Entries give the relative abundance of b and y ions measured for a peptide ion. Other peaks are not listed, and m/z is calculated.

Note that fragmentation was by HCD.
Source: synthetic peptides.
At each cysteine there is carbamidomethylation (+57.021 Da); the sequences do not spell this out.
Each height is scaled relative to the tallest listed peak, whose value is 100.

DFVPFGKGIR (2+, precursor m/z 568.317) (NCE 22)
175.119 / 2 "y1"
263.103 / 62 "b2"
345.224 / 2 "y3"
362.171 / 24 "b3"
387.735 / 89 "y7^2"
437.269 / 23 "y8^2"
510.803 / 16 "y9^2"
530.341 / 3 "y5"
677.409 / 4 "y6"
774.462 / 100 "y7"
873.531 / 4 "y8"

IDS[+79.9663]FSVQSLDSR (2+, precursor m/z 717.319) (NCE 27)
175.119 / 12 "y1"
229.118 / 16 "b2"
262.151 / 47 "y2"
377.178 / 23 "y3"
396.117 / 13 "b3"
490.262 / 17 "y4"
577.294 / 70 "y5"
705.353 / 100 "y6"
804.421 / 50 "y7"
891.453 / 85 "y8"
1038.521 / 19 "y9"
1205.520 / 13 "y10"
1320.547 / 10 "y11"

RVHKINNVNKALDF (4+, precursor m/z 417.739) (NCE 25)
166.086 / 79 "y1"
197.121 / 3 "b3^2"
256.177 / 2 "b2"
261.169 / 10 "b4^2"
281.113 / 20 "y2"
317.711 / 13 "b5^2"
321.195 / 4 "b8^3"
359.209 / 2 "b9^3"
374.732 / 12 "b6^2"
393.236 / 14 "b3"
401.907 / 2 "b10^3"
403.724 / 2 "y7^2"
425.586 / 18 "b11^3"
431.754 / 42 "b7^2"
463.281 / 20 "b12^3"
465.234 / 1 "y4"
481.288 / 18 "b8^2"
501.623 / 100 "b13^3"
521.331 / 4 "b4"
538.310 / 11 "b9^2"
593.329 / 11 "y5"
602.357 / 12 "b10^2"
634.415 / 2 "b5"
637.876 / 12 "b11^2"
694.418 / 1 "b12^2"
707.372 / 38 "y6"

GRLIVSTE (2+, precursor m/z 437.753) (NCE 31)
148.060 / 100 "y1"
214.130 / 11 "b2"
249.108 / 48 "y2"
327.214 / 11 "b3"
440.298 / 55 "b4"
539.366 / 71 "b5"
626.398 / 42 "b6"
727.446 / 11 "b7"

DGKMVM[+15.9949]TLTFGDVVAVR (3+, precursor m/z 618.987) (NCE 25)
175.119 / 5 "y1"
274.187 / 8 "y2"
345.224 / 26 "y3"
390.175 / 24 "b7^2"
431.743 / 16 "y8^2"
444.293 / 58 "y4"
446.717 / 13 "b8^2"
482.267 / 13 "y9^2"
497.241 / 53 "b9^2"
531.260 / 16 "b5"
543.361 / 16 "y5"
656.799 / 8 "b12^2"
658.388 / 32 "y6"
678.295 / 16 "b6"
715.410 / 97 "y7"
862.478 / 87 "y8"
892.427 / 21 "b8"
963.526 / 100 "y9"
993.474 / 26 "b9"

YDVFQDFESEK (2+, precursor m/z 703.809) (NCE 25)
147.113 / 5 "y1"
276.155 / 3 "y2"
279.098 / 100 "b2"
363.187 / 17 "y3"
378.166 / 57 "b3"
441.696 / 2 "y7^2"
492.230 / 8 "y4"
515.230 / 9 "y8^2"
525.234 / 8 "b4"
564.764 / 13 "y9^2"
639.298 / 14 "y5"
653.293 / 5 "b5"
754.325 / 36 "y6"
768.320 / 2 "b6"
882.384 / 52 "y7"
1029.452 / 83 "y8"
1044.431 / 1 "b8"
1128.521 / 30 "y9"
1243.548 / 12 "y10"

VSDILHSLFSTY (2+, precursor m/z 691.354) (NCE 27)
182.081 / 100 "y1"
187.108 / 16 "b2"
283.129 / 96 "y2"
302.135 / 14 "b3"
370.161 / 21 "y3"
415.219 / 7 "b4"
433.243 / 7 "b8^2"
506.777 / 8 "b9^2"
517.229 / 5 "y4"
550.293 / 6 "b10^2"
665.362 / 20 "b6"
752.394 / 20 "b7"
854.404 / 12 "y7"
865.478 / 52 "b8"
967.488 / 13 "y8"
1012.546 / 97 "b9"
1099.578 / 47 "b10"
1195.599 / 16 "y10"
1200.626 / 17 "b11"
1282.631 / 12 "y11"

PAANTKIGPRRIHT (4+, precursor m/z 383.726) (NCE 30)
120.066 / 6 "y1"
169.097 / 16 "b2"
240.134 / 14 "b3"
257.124 / 6 "y2"
292.164 / 1 "b6^2"
317.195 / 1 "y8^3"
354.177 / 11 "b4"
359.893 / 2 "y9^3"
388.232 / 5 "b11^3"
390.235 / 2 "y6^2"
393.575 / 2 "y10^3"
418.746 / 29 "y7^2"
431.590 / 16 "y11^3"
455.269 / 28 "y12^3"
471.613 / 3 "b13^3"
475.288 / 100 "y8^2"
478.948 / 40 "y13^3"
526.310 / 1 "y4"
539.336 / 37 "y9^2"
581.844 / 3 "b11^2"
583.320 / 1 "b6"
589.859 / 40 "y10^2"
646.881 / 64 "y11^2"
682.411 / 16 "y5"

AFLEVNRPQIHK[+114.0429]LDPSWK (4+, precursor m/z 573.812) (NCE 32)
147.113 / 27 "y1"
219.113 / 32 "b2"
332.197 / 5 "b3"
333.192 / 15 "y2"
420.224 / 6 "y3"
517.277 / 100 "y4"
562.796 / 4 "y8^2"
611.336 / 17 "y14^3"
632.304 / 6 "y5"
654.350 / 24 "y15^3"
692.045 / 28 "y16^3"
741.067 / 6 "y17^3"
745.388 / 9 "y6"
866.966 / 8 "y13^2"
916.500 / 21 "y14^2"
981.021 / 11 "y15^2"
987.526 / 6 "y7"
1124.585 / 5 "y8"

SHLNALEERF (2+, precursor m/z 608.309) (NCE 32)
166.086 / 19 "y1"
225.098 / 100 "b2"
322.187 / 4 "y2"
338.182 / 26 "b3"
451.230 / 12 "y3"
452.225 / 5 "b4"
523.262 / 7 "b5"
525.770 / 7 "b9^2"
564.793 / 16 "y9^2"
580.273 / 6 "y4"
693.357 / 14 "y5"
764.394 / 17 "y6"
765.389 / 5 "b7"
878.437 / 69 "y7"
991.521 / 77 "y8"

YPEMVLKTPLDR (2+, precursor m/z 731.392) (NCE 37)
175.119 / 75 "y1"
261.123 / 29 "b2"
290.146 / 3 "y2"
365.216 / 2 "y6^2"
390.166 / 44 "b3"
500.283 / 47 "y4"
521.206 / 14 "b4"
536.813 / 12 "y9^2"
601.330 / 60 "y5"
620.275 / 8 "b5"
649.860 / 22 "y11^2"
729.425 / 77 "y6"
733.359 / 2 "b6"
842.509 / 100 "y7"
941.578 / 55 "y8"
962.502 / 1 "b8"
1072.618 / 38 "y9"
1201.661 / 38 "y10"
1298.714 / 8 "y11"

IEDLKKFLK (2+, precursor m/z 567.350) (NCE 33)
147.113 / 100 "y1"
243.134 / 32 "b2"
260.197 / 25 "y2"
358.161 / 37 "b3"
388.773 / 12 "y6^2"
407.265 / 17 "y3"
446.287 / 22 "y7^2"
471.245 / 8 "b4"
510.808 / 41 "y8^2"
535.360 / 27 "y4"
663.455 / 24 "y5"
727.435 / 12 "b6"
776.539 / 15 "y6"
874.503 / 24 "b7"
891.566 / 62 "y7"
987.587 / 17 "b8"
1020.609 / 36 "y8"